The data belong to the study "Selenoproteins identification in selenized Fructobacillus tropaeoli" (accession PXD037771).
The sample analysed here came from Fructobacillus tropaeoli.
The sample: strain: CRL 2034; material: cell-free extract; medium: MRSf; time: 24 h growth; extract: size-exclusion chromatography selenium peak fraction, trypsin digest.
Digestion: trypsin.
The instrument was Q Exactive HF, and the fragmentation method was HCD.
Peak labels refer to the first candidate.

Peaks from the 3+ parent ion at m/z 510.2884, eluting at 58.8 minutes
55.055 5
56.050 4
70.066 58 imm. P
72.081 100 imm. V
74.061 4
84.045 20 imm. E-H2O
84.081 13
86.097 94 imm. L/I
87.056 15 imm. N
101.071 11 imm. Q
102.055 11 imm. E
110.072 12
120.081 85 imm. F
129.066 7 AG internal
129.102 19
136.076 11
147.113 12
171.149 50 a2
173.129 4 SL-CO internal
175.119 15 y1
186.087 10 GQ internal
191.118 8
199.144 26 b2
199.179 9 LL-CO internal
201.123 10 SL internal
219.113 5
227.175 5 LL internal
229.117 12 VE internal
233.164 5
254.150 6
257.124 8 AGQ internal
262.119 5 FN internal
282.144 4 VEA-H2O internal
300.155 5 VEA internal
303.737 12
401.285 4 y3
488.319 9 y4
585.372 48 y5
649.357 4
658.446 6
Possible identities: {"VVVEAGQFNPSLLR": "90%"}
PTMs: none; Calculated monoisotopic mass: 1527.8409 Da; Error: +1.6 ppm; Intensity explained: 83%; Bond coverage: 5 of 13; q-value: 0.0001; Source protein: Phenylalanine--tRNA ligase beta subunit (pheT, A0A3F3H4E8); Protein's organism: Fructobacillus tropaeoli